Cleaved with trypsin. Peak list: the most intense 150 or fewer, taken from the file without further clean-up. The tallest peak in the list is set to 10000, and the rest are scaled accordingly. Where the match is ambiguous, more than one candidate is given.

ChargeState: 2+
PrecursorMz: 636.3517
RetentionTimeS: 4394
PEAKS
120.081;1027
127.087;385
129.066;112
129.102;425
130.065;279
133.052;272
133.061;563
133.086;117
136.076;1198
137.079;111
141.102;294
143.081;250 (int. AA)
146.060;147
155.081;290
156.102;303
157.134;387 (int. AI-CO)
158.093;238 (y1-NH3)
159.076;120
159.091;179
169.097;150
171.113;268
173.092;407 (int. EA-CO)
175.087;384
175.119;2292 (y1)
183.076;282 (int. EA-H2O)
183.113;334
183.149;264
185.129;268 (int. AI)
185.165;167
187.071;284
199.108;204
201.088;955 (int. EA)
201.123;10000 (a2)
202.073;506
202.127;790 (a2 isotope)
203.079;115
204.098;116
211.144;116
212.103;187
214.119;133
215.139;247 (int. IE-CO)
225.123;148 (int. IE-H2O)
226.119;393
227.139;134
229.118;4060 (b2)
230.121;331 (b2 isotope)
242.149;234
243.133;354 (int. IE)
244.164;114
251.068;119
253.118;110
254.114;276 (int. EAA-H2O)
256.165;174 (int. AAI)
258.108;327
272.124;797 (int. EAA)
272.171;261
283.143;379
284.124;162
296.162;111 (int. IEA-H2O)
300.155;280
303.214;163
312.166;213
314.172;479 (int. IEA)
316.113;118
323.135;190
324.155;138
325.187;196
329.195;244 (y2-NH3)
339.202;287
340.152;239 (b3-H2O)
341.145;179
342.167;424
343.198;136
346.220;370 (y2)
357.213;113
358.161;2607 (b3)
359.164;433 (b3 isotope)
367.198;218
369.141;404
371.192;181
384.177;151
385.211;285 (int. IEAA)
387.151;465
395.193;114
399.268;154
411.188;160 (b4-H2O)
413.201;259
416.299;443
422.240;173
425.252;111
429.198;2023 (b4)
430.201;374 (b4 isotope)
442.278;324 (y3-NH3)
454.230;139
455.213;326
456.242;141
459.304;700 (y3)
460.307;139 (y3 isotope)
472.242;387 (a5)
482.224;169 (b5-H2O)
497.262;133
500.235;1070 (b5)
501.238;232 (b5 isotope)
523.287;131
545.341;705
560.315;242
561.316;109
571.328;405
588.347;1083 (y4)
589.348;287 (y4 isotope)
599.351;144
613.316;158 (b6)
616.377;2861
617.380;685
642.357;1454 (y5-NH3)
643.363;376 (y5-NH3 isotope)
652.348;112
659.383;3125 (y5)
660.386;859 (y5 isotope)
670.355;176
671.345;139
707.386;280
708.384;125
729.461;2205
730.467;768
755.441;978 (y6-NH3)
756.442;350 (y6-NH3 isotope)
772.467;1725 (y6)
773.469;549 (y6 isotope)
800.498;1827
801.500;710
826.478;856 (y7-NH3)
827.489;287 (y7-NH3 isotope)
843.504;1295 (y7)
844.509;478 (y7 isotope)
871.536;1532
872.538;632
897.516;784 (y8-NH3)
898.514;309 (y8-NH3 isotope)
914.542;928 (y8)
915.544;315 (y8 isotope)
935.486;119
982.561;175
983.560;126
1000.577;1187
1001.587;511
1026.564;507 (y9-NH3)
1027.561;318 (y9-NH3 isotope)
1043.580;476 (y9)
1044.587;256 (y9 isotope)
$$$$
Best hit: DIEAAIAEIK[Carbamyl]R
Reliability: 90%
Close rivals: nothing close
Formula: C54H94N16O19 | Monoisotopic mass: 1270.6881 Da | Matched intensity: 60% | Cleavages seen: 9 of 10 | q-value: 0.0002 | From protein: Coatomer subunit beta (PTSG_00644, F2TX28) | Protein positions: 471-481 | Protein's organism: Salpingoeca rosetta | Order not shown by the fragments: D1-I2